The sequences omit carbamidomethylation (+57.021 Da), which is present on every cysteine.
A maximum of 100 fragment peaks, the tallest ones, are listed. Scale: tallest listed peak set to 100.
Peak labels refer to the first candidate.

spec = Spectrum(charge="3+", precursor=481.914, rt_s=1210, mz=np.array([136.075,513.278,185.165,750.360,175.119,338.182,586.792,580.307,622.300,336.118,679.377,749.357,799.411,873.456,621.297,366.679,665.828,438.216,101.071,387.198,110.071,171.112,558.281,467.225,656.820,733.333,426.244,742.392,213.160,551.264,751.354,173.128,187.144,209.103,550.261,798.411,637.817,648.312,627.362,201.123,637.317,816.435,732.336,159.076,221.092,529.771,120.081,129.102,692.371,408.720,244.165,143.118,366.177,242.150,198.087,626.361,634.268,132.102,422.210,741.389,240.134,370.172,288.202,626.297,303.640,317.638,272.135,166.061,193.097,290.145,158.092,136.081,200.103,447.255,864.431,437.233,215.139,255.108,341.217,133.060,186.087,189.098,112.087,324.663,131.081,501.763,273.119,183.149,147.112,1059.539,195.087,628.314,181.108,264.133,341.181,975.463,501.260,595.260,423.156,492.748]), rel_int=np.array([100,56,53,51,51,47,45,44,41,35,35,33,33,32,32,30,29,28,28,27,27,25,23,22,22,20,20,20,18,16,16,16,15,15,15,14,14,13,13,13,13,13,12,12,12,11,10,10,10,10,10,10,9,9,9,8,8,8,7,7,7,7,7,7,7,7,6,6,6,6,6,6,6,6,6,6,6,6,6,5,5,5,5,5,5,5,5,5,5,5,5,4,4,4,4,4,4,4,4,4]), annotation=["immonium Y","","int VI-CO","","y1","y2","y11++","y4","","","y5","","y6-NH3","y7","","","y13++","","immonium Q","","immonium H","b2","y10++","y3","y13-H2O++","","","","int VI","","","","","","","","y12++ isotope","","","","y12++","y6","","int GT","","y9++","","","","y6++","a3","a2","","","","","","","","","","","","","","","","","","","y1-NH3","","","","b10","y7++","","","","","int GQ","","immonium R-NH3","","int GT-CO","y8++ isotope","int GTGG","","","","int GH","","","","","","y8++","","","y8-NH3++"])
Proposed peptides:
- IGTGGGQGHVIEYR, 90%
Mods: none; Elemental formula: C62H98N20O20; Matched intensity: 49%; Bonds covered: 13 of 13; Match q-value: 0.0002; Taxon: Mycobacterium tuberculosis; Residues whose order the peaks leave open: none
Probably mixed in: YGDISGPPR (2+), giving b2 221.092, b3 336.118, y4 426.244, y5 513.278, y6 626.361, y7 741.389, y8 798.411

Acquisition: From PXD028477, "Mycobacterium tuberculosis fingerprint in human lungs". Organisms in this study: Homo sapiens and Mycobacterium tuberculosis H37Rv. The sample: material: exhaled breath condensate; extract: total protein, trypsin digest. The proteins underwent trypsin digestion. The data come from Q Exactive HF-X.